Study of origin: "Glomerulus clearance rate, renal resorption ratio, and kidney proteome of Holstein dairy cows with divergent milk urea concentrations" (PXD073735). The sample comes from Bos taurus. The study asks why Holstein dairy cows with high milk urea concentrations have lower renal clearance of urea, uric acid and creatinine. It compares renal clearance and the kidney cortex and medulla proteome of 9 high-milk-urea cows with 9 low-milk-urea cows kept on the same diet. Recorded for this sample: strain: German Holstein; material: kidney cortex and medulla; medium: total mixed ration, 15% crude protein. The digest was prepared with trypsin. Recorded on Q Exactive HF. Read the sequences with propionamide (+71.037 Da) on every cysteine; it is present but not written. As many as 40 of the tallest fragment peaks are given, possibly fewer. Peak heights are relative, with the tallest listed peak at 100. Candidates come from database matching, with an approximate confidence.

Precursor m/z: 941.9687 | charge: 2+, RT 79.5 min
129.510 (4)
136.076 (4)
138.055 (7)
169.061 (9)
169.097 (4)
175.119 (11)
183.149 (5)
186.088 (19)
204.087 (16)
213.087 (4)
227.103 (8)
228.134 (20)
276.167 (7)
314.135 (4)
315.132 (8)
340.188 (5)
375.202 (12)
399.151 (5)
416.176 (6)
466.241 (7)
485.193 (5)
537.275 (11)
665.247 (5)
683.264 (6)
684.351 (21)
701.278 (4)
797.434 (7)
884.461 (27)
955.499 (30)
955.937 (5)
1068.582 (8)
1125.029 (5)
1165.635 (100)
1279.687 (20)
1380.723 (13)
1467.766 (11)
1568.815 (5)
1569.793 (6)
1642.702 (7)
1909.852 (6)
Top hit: GQETSTNPIASIFAW[+3.9949]TR (90%)
Elemental formula: C82H127N23O28
Theoretical neutral mass: 1881.9221 Da
Precursor mass error: +0.4 ppm
Matched intensity: 71%
Bond coverage: 15 of 16
Protein: Isocitrate dehydrogenase [NADP] (IDH1, A0A140T8A5)
Protein positions: 322-338
Taxon: Bos taurus
Measured neutral mass: 1881.923 Da
Order not shown by the fragments: G1-Q2
Peak assignments: y1 (175.119); y2 (276.167); y3 (466.241); y4 (537.275); y5 (684.351); y6 (797.434); y7 (884.461); y8 (955.499); y9 (1068.582); y10 (1165.635); y11 (1279.687); y12 (1380.723); y13 (1467.766); y14 (1568.815); b2 (186.088); b3 (315.132); b4 (416.176); b2-NH3 (169.061); b4-NH3 (399.151); b5-H2O (485.193); b7-NH3 (701.278)